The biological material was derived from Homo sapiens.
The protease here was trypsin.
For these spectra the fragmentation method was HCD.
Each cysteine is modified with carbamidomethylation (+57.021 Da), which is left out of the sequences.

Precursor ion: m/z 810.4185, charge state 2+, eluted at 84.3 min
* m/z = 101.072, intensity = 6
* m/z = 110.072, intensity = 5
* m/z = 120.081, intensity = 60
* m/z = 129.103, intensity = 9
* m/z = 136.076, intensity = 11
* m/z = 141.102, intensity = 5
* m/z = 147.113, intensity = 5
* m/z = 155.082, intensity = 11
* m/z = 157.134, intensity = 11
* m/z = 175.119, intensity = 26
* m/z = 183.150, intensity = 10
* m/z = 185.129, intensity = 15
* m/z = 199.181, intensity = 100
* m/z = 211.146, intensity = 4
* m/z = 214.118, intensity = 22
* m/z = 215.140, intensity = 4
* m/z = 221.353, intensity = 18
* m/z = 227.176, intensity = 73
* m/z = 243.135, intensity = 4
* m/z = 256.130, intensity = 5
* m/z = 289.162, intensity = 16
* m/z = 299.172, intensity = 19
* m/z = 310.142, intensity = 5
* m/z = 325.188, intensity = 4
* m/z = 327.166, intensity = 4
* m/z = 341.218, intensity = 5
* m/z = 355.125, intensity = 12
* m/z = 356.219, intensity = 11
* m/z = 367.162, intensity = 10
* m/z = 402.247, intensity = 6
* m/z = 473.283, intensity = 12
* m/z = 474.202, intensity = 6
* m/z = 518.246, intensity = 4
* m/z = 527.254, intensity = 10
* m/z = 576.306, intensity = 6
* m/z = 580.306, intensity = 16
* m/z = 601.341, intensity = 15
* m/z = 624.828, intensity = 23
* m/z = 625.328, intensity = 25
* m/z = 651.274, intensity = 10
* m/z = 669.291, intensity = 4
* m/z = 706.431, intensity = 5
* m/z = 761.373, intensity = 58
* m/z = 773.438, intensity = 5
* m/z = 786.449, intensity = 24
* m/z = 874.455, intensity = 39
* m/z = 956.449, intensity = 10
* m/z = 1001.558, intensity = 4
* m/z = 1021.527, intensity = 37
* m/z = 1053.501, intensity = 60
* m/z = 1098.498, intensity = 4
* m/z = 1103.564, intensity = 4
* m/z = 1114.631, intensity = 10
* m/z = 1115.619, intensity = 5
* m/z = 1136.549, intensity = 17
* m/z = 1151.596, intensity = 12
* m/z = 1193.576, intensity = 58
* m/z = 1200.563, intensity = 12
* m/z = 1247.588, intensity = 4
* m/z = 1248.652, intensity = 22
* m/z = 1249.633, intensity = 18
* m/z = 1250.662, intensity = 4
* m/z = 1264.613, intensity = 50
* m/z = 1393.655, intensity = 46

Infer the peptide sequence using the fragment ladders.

From precursor m/z 810.4185 and charge 2+, the neutral mass comes to 1618.822 Da.

y series, C-terminal end first, starting from the mass of water plus a proton (19.018):
y1 175.119: +156.101 = R
y2 289.162: +114.043 = N
y3 402.247: +113.085 = L/I
y4 473.283: +71.036 = A
y5 601.341: +128.058 = Q
y6 761.373: +160.032 = C(+57.02)
y7 874.455: +113.082 = L/I
y8 1021.527: +147.072 = F
y9 1136.549: +115.022 = possibly D
y10 1193.576: +57.027 = G
y11 1264.613: +71.037 = A
y12 1393.655: +129.042 = E
Last y -> MH+ (whole peptide): 226.17 = possibly L/I + L/I

b series | from N-terminus | start H+ (1.007):
b2 227.176: +226.169 = possibly L/I + L/I
b3 356.219: +129.043 = E

Combined: (226.169 Da)EAG(115.022 Da)FLCQALNR. These steps give only the mass of each gap. I and L are not distinguished.

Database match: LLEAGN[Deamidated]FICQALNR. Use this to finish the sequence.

226.169: LL, 226.168 by calculation
115.022: N[Deamidated], 115.027 by calculation
The whole peptide comes to 1618.814 Da, against 1618.822 measured.

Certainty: 0.99
Peaks accounted for:
* 175.119 = y1
* 289.162 = y2
* 402.247 = y3
* 473.283 = y4
* 601.341 = y5
* 761.373 = y6
* 874.455 = y7
* 1021.527 = y8
* 1136.549 = y9
* 1193.576 = y10
* 1264.613 = y11
* 1393.655 = y12
* 227.176 = b2
* 356.219 = b3
* 1247.588 = y11-NH3
* 1200.563 = b11-H2O
* 199.181 = a2
* 157.134 = internal AL-CO
* 185.129 = internal AL
* 215.140 = internal LE-CO
* 243.135 = internal LE
* 299.172 = internal ALN
* 101.072 = immonium Q
* 120.081 = immonium F